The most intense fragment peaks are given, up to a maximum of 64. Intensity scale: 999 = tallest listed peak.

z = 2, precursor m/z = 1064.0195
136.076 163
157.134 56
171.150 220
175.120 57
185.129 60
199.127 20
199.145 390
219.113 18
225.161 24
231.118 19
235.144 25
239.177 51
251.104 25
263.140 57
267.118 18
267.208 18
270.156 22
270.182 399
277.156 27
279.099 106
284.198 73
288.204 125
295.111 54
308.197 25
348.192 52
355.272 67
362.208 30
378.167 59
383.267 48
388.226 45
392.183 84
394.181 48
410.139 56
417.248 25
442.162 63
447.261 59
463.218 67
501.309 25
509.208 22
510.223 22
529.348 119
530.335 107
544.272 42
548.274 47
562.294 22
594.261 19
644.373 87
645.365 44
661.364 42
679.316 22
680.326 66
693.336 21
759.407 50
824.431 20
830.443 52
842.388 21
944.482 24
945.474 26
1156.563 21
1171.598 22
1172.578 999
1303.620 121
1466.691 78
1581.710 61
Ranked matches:
1) VVALYDYMPMNANDLQ[Deamidated]LR: strong, 85%
2) VVALYDYMPMNAN[Deamidated]DLQLR: very weak, 15%
Modifications: deamidation on Q16 | Calculated monoisotopic mass: 2126.0176 Da | Backbone bonds with an ion: 15 of 17 | Protein: Tyrosine-protein kinase BTK (BTK, Q06187) | Location: 219-236 | Organism: Homo sapiens | Observed mass: 2126.024 Da | Order not fixed by the main ion series: P9-M10
Matched peaks for the first candidate:
y1: 175.120
y2: 288.204
y3: 417.248
y4: 530.335
y5: 645.365
y6: 759.407
y7: 830.443
y8: 944.482
y10: 1172.578
y11: 1303.620
y12: 1466.691
y13: 1581.710
b2: 199.145
b3: 270.182
b4: 383.267
b6: 661.364
b7: 824.431
a2: 171.150
a4: 355.272
int(AL-CO): 157.134
int(AL): 185.129
int(YD-CO): 251.104
int(YM-CO): 267.118
int(LY): 277.156
int(YD): 279.099
int(VAL): 284.198
int(YM): 295.111
int(ALY): 348.192
int(LYD): 392.183
int(DYM): 410.139
int(YDY): 442.162
int(VALY): 447.261
int(ALYD): 463.218
immonium Y: 136.076

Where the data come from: Taxon: Homo sapiens. Proteins were subjected to digestion with trypsin. Precursor fragmentation: HCD.